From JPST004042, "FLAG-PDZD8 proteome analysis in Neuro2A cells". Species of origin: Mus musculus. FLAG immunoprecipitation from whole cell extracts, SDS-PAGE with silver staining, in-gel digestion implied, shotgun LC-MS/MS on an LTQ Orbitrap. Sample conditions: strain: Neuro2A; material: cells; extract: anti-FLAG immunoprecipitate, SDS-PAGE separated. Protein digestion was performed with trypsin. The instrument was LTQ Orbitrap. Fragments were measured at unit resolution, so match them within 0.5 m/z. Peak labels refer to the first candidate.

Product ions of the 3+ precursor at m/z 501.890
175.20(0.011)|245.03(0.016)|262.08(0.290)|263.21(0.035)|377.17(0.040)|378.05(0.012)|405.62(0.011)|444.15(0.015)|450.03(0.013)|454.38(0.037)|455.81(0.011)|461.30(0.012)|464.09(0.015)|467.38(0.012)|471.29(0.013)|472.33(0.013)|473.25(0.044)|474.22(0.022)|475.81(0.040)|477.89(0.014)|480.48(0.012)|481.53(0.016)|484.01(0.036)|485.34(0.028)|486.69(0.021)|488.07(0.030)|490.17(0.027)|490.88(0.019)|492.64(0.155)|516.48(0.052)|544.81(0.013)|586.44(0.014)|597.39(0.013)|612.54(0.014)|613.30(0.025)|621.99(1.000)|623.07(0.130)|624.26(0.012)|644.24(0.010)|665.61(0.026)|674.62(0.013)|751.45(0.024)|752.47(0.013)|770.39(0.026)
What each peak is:
* 262.08 = y2 +SR
* 516.48 = y8(2+)
* 473.25 = b4
* 751.45 = b6 +YD
* 454.38 = b7(2+) +R
* 621.99 = b10(2+) +GYD
* 665.61 = b11(2+) +S
* 752.47 = b6+i
Possible sequences:
  [Carbamidomethyl]-GSRDYDRGYDSR - 60%
  GSRD[Carbamidomethyl]YDRGYDSR - 5%
Precursor neutral mass: 1502.648 Da